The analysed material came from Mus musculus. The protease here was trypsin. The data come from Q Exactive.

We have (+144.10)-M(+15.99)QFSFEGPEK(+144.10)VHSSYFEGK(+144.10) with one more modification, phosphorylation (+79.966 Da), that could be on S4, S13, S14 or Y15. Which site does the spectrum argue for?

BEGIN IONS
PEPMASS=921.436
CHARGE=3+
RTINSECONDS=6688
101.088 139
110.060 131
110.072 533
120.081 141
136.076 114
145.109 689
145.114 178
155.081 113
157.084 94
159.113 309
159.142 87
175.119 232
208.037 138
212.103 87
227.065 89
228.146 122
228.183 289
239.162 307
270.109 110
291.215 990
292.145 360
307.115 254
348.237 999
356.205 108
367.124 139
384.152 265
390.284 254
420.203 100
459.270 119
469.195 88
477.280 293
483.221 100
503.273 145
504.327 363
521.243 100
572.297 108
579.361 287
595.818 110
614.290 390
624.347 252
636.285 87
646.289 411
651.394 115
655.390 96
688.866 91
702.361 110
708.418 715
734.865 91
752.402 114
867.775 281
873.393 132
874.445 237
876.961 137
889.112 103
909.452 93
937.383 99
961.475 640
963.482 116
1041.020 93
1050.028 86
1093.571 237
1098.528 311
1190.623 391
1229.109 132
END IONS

The evidence from y13^2+ at 876.961 and y7 at 961.475 fits S4 and not S13. Evidence: y6 at 874.445, y13^2+ at 876.961 and y7 at 961.475. Fits S4. Does not fit S14. ion(s): y6 at 874.445, y13^2+ at 876.961 and y7 at 961.475 | fits: S4 | does not fit: Y15. The position is S4, as in (+144.10)-M(+15.99)QFS(+79.97)FEGPEK(+144.10)VHSSYFEGK(+144.10).

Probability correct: 0.99
Assignments:
291.215,y1
348.237,y2
477.280,y3
624.347,y4
874.445,y6
961.475,y7
1098.528,y8
876.961,y13^2+
292.145,b1
420.203,b2
459.270,y3-18
356.205,b2-64
503.273,b3-64
110.072,imm H
120.081,imm F
136.076,imm Y
145.109,intact tag